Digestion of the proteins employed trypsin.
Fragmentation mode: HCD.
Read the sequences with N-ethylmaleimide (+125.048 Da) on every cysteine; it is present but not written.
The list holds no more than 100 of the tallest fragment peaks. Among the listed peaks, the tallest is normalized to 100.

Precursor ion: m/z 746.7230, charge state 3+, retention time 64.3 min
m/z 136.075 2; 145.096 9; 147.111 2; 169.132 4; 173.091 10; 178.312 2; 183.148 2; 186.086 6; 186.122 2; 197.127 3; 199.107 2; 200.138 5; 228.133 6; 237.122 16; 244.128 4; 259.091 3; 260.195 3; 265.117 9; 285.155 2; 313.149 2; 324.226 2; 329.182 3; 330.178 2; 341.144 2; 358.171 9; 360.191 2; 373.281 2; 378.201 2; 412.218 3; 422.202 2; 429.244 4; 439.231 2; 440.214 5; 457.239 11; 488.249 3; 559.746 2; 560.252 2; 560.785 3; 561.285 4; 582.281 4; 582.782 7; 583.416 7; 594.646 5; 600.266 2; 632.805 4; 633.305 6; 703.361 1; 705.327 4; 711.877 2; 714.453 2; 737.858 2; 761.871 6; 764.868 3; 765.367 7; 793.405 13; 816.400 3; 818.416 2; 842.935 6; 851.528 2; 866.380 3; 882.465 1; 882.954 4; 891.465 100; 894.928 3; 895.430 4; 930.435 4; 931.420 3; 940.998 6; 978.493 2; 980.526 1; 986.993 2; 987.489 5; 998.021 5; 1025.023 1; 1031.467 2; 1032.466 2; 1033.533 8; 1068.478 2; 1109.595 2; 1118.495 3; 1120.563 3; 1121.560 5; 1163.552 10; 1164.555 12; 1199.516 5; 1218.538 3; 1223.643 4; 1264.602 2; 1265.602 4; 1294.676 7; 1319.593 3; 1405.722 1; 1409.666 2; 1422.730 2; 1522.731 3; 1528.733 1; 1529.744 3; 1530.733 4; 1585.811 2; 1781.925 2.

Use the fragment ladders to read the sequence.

The precursor ion at m/z 746.7230 carries charge 3+, so its neutral mass is 2237.147 Da.

With water plus a proton (19.018) as the starting point, the y ladder from the C-terminus reads:
y1 147.111: +128.093 = K
y2 260.195: +113.084 = L/I
y3 373.281: +113.086 = L/I
y5 583.416: +210.135 = possibly L/I + P (order not shown)
y6 714.453: +131.037 = M
y7 851.528: +137.075 = H
y9 1109.595: +258.067 = a mass that would fit E + E
y10 1223.643: +114.048 = N
y11 1294.676: +71.033 = A
y12 1422.730: +128.054 = Q
y13 1585.811: +163.081 = Y
y15 1781.925: +196.114 = possibly P + V (order not shown)
Intact peptide (MH+) less the final y ion: 456.23 = a gap, left open

b ladder from the N-terminus, baseline proton = 1.007:
b2 173.091: +172.084 = possibly A + T (order not shown)
b3 244.128: +71.037 = A
b4 358.171: +114.043 = N
b5 457.239: +99.068 = V

These singly charged ions give only part of the sequence: [172.084 Da]ANV[196.114 Da]YQAN[258.067 Da]HM[210.135 Da]LLK. Mass does not tell L from I, so L stands for either.

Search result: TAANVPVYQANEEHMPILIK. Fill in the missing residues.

TA accounts for the 172.084 gap (calc. 172.085).
PV accounts for the 196.114 gap (calc. 196.121).
EE accounts for the 258.067 gap (calc. 258.085).
PI accounts for the 210.135 gap (calc. 210.137).
Total: 2237.151 Da calculated, 2237.147 Da from the precursor.

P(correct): 99%
Peak identities: 136.08 [Imm-Y] | 145.10 [a2] | 147.11 [y1] | 169.13 [int(VP-CO)] | 173.09 [b2] | 186.09 [int(AN)] | 197.13 [int(VP)] | 244.13 [b3] | 259.09 [int(EE)] | 260.20 [y2] | 285.16 [int(ANV)] | 324.23 [int(PIL)] | 330.18 [a4] | 341.14 [b4-NH3] | 358.17 [b4] | 360.19 [int(PVY)] | 373.28 [y3] | 429.24 [a5] | 439.23 [b5-H2O] | 440.21 [b5-NH3] | 457.24 [b5] | 488.25 [int(PVYQ)] | 583.42 [y5] | 703.36 [y12-NH3^2+] | 711.88 [y12^2+] | 714.45 [y6] | 793.41 [y13^2+] | 842.94 [y14^2+] | 851.53 [y7] | 882.47 [y15-H2O^2+] | 882.95 [y15-NH3^2+] | 891.47 [y15^2+] | 941.00 [y16^2+] | 998.02 [y17^2+] | 1025.02 [y18-NH3^2+] | 1033.53 [y18^2+] | 1109.60 [y9] | 1223.64 [y10] | 1294.68 [y11] | 1405.72 [y12-NH3] | 1422.73 [y12] | 1585.81 [y13] | 1781.93 [y15]